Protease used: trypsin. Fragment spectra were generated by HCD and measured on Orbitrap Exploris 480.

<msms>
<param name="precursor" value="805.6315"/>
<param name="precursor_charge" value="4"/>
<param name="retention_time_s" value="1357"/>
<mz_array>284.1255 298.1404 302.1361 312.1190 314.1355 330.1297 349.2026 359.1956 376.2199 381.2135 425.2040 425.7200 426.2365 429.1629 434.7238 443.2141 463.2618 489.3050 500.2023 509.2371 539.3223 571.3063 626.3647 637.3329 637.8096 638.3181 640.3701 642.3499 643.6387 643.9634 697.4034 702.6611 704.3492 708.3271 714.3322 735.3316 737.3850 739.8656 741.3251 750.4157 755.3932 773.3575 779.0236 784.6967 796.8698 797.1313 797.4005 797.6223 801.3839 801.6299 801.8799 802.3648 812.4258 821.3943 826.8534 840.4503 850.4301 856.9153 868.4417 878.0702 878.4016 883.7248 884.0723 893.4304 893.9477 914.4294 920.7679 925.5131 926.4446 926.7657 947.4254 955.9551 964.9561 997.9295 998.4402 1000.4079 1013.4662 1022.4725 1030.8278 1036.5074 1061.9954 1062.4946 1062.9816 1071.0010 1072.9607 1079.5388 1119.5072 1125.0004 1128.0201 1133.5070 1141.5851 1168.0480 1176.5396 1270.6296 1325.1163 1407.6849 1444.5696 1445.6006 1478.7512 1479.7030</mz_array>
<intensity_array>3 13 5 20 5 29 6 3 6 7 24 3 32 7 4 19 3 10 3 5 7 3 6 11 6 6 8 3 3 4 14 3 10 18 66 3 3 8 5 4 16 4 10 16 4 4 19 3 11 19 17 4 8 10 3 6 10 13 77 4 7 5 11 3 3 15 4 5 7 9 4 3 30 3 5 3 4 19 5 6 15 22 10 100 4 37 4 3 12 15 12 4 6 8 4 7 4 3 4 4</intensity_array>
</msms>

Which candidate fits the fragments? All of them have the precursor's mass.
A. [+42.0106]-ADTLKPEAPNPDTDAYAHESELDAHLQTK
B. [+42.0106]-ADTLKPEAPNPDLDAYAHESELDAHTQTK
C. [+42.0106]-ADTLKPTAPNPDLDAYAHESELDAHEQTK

[+42.0106]-ADTLKPEAPNPDTDAYAHESELDAHLQTK, listed as A.

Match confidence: very high, 99%
Explained peaks: y3 at 376.2199; y4 at 489.3050; y5 at 626.3647; y6 at 697.4034; y6(2+) at 349.2026; y7 at 812.4258; y8 at 925.5131; y8(2+) at 463.2618; y10 at 1141.5851; y11 at 1270.6296; y12 at 1407.6849; y12(2+) at 704.3492; y13(2+) at 739.8656; y14(2+) at 821.3943; y15(2+) at 856.9153; y16(2+) at 914.4294; y17(2+) at 964.9561; y17(3+) at 643.6387; y18(2+) at 1022.4725; y19(2+) at 1071.0010; y19(3+) at 714.3322; y20(2+) at 1128.0201; y21(2+) at 1176.5396; y21(3+) at 784.6967; y24(2+) at 1325.1163; y25(3+) at 926.4446; b3 at 330.1297; b4 at 443.2141; b5 at 571.3063; b7 at 797.4005; b8 at 868.4417; b8(2+) at 434.7238; b10 at 1079.5388; y3-NH3 at 359.1956; y17-H2O(2+) at 955.9551; y18-H2O(2+) at 1013.4662; y19-H2O(2+) at 1061.9954; y20-NH3(2+) at 1119.5072; b3-H2O at 312.1190; b4-H2O at 425.2040; b8-H2O at 850.4301; b8-H2O(2+) at 425.7200; b12-NH3(2+) at 637.8096; a3 at 302.1361; a8 at 840.4503; precursor-NH3(4+) at 801.3839; int PEA at 298.1404; int PDT at 314.1355; int KPEA at 426.2365; int PDTD at 429.1629; int PDTDA at 500.2023; int PEAPN at 509.2371; precursor-NH3(4+) 13C at 801.6299; precursor-NH3(4+) 13C2 at 801.8799; y19-H2O(2+) 13C at 1062.4946